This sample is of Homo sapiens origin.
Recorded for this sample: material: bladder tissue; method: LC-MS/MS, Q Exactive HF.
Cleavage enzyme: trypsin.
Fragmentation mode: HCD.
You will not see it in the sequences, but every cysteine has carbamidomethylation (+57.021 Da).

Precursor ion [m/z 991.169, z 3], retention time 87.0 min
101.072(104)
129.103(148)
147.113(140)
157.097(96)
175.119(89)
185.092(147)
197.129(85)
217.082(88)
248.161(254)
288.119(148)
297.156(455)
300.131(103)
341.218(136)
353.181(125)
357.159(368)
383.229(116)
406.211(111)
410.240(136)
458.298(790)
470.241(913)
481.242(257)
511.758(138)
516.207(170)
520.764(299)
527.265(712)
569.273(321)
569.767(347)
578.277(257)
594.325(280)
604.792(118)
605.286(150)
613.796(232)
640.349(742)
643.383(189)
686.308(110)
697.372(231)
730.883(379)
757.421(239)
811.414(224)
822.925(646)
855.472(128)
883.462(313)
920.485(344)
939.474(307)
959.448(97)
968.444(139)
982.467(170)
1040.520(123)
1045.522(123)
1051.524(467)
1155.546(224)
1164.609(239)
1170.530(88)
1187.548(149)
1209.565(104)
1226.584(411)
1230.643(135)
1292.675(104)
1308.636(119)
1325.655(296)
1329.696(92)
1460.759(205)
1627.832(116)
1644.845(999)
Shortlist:
1. (ac)-MGQLGLGNQTDAVPSPAQIMYNGQPITK | 0.90
Theoretical neutral mass: 2970.4579 Da; Share of listed intensity explained: 43%; Backbone bonds with an ion: 11 of 27; From protein: Protein RCC2 (RCC2, Q9P258); Species: Homo sapiens; Measured neutral mass: 2970.485 Da; Order not shown by the fragments: M1-V13, P14-S15, P16-A17, G23-Q24, P25-I26
Interpreted peaks: 1644.85 = y15 | 458.30 = y4 | 822.93 = y15^2+ | 1051.52 = y9 | 297.16 = int PAQ | 730.88 = y13^2+ | 920.49 = y8 | 594.33 = int PSPAQI | 481.24 = int PSPAQ | 248.16 = y2 | 1164.61 = y10 | 757.42 = y7 | 1460.76 = y13 | 643.38 = y6 | 288.12 = int TDA | 129.10 = y1-H2O | 147.11 = y1 | 410.24 = int PAQI | 341.22 = int LGLG | 353.18 = int PSPA | 1292.68 = y11 | 101.07 = immonium Q | 300.13 = int GNQ